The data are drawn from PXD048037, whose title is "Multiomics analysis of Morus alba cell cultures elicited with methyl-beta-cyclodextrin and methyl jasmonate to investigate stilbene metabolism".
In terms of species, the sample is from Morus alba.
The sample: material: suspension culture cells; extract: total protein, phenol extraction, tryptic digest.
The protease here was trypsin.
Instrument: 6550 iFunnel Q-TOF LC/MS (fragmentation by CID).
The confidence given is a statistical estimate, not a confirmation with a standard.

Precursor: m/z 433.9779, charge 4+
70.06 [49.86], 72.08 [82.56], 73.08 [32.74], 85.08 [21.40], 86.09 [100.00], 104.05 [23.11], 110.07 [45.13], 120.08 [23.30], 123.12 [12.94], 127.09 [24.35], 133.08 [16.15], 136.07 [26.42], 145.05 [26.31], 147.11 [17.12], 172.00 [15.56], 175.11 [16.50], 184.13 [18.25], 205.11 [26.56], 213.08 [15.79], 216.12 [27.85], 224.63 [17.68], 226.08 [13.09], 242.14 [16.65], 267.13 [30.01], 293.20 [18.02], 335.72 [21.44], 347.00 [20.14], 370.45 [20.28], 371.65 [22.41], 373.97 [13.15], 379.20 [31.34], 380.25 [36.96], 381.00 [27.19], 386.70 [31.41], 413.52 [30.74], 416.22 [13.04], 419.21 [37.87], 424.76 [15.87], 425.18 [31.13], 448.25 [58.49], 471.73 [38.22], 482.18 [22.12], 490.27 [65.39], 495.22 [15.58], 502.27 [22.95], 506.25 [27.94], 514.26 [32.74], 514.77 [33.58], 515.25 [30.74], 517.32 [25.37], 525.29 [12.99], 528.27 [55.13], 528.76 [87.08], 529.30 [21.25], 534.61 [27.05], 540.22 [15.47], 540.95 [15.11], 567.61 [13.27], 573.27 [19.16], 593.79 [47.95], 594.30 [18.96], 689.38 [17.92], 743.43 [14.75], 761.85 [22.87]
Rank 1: LPDNLHHDIMVPFGK
Certainty: 85%
Lower-ranked matches: none of these (prob. 15%)
Mods: none
Matched intensity: 30%
Backbone bonds with an ion: 5 of 14
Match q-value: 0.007
Protein match: RNA polymerase II subunit 5-mediating-like protein (L484_010330, W9QYL8)
Location: 61-75
Precursor neutral mass: 1731.882 Da
Order not shown by the fragments: L1-D8, P12-G14
Peak annotations: 147.11 y1; 448.25 y4; 224.63 y4 2+; 471.73 b8 2+; 528.27 b9 2+; 593.79 b10 2+; 216.12 y4-NH3 2+; 70.06 P immonium; 72.08 V immonium; 86.09 L/I immonium; 104.05 M immonium; 120.08 F immonium